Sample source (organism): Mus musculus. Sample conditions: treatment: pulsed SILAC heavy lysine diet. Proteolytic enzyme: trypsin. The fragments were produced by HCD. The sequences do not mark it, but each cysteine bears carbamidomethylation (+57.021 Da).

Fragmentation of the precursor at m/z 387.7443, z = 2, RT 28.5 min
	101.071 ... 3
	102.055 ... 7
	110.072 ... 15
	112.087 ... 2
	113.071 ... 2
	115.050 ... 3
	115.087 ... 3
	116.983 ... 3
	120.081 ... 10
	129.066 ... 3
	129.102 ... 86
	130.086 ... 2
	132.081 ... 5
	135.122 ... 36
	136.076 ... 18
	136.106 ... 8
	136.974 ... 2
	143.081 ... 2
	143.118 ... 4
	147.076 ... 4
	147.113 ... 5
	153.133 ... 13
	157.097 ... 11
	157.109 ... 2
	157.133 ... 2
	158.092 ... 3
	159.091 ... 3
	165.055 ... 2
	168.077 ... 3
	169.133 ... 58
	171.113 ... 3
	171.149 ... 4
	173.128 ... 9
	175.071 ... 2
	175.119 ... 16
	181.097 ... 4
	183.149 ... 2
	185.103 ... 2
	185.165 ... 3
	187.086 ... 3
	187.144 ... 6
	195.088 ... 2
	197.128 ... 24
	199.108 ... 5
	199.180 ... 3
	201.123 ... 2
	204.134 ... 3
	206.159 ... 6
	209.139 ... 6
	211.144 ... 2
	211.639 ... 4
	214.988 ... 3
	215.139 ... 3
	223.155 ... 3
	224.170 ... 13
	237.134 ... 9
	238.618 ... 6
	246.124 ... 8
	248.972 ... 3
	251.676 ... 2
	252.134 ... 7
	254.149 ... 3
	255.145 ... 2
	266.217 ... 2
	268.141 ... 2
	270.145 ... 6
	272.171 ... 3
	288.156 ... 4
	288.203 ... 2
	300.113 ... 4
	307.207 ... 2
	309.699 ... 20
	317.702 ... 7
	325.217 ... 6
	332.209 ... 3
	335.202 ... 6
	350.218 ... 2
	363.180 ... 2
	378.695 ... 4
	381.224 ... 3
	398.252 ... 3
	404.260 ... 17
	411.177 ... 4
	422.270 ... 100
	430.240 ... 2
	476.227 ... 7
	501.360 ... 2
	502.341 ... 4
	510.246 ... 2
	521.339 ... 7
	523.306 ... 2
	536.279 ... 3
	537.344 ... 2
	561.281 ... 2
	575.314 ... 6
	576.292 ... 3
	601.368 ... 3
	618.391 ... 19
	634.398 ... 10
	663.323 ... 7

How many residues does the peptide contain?
It contains 8 residues.

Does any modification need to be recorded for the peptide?
Yes, this peptide carries a heavy SILAC label on K8.

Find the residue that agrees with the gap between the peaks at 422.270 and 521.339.
For a gap of 99.069, the match is valine (V), with residue mass 99.068.

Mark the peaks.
{"153.13": "y1", "224.17": "y2", "325.22": "y3", "422.27": "y4", "211.64": "y4++", "521.34": "y5", "618.39": "y6", "309.70": "y6++", "157.10": "b2", "254.15": "b3", "135.12": "y1-H2O", "136.11": "y1-NH3", "206.16": "y2-H2O", "307.21": "y3-H2O", "404.26": "y4-H2O", "601.37": "y6-NH3", "129.10": "a2", "169.13": "internal VP-CO", "171.11": "internal PT-CO", "181.10": "internal PT-H2O", "197.13": "internal VP", "199.11": "internal PT", "252.13": "internal PTA-H2O", "270.15": "internal PTA"}

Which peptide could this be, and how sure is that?
1. GVPVPTAK[+6.0201]	99%

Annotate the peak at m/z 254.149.
The identity of the m/z 254.149 peak is b3: the first 3 residues (GVP), charge 1+.

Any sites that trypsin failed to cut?
No site was missed.

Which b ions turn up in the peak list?
b2 and b3.

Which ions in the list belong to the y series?
y1, y2, y3, y4, y5 and y6.